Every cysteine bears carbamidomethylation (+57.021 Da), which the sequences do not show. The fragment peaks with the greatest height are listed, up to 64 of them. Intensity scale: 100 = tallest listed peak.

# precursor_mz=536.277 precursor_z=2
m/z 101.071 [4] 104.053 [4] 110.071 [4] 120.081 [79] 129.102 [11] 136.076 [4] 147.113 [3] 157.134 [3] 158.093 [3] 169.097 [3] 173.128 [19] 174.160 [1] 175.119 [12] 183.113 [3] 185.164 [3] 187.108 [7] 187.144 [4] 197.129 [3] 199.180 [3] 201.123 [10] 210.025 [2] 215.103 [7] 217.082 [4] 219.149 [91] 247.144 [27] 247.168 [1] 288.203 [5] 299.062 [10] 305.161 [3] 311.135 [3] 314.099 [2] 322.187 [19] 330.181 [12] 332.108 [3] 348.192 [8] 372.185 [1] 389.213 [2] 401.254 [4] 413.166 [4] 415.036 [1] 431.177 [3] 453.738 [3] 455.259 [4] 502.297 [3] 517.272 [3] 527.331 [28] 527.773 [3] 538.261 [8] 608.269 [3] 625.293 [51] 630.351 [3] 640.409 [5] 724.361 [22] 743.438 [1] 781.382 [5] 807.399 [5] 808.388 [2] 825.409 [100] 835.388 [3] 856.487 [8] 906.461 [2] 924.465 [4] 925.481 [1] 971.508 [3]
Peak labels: 120.081 (F immonium) | 158.093 (y1-NH3) | 169.097 (int. VS-H2O) | 173.128 (int. VT-CO) | 175.119 (y1) | 183.113 (int. VT-H2O) | 187.108 (int. VS) | 201.123 (int. VT) | 217.082 (int. SE) | 219.149 (a2) | 247.144 (b2) | 305.161 (y2-NH3) | 322.187 (y2) | 330.181 (b3-H2O) | 348.192 (b3) | 453.738 (y8-H2O^2) | 538.261 (y4) | 608.269 (y5-NH3) | 625.293 (y5) | 724.361 (y6) | 807.399 (y7-H2O) | 808.388 (y7-NH3) | 825.409 (y7) | 906.461 (y8-H2O)
Top candidate: FVTVSSEFR
Probability: 0.99
Modifications: none
Formula: C49H74N12O15
Monoisotopic mass: 1070.5397 Da
Share of listed intensity explained: 75%
Bonds covered: 6 of 8
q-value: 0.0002
Neutral mass: 1070.539 Da

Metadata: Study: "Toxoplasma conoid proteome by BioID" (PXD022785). Sample organism: Toxoplasma gondii RH. The sample: strain: RH Δku80 TATi; material: tachyzoites; treatment: biotin; dose: 150 µM; time: 24 h; medium: ED1 medium in human foreskin fibroblasts; extract: streptavidin pulldown. Protease: trypsin. Instrument of acquisition: Q Exactive.